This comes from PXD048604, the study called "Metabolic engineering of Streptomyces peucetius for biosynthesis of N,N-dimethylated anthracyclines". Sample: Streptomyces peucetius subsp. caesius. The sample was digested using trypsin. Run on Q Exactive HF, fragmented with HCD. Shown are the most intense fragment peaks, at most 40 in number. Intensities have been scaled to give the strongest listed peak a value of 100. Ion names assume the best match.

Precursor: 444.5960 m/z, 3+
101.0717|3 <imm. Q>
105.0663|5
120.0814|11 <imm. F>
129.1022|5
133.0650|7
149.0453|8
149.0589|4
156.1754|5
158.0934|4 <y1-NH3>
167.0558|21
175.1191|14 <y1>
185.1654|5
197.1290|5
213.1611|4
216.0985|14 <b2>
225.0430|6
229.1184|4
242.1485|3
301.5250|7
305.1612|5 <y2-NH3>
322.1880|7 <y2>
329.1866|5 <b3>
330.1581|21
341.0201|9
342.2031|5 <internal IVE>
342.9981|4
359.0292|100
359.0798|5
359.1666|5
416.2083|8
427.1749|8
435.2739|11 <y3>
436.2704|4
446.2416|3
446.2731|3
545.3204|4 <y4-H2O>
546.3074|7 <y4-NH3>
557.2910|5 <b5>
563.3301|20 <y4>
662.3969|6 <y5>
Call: SQIVEIVQLFR - near certain, 99%
Mods: none
Theoretical neutral mass: 1330.7609 Da
Precursor error: +4.0 ppm
Matched intensity: 32%
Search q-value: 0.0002
Taxon: Streptomyces peucetius
Residues the ladder does not order: S1-Q2, V4-E5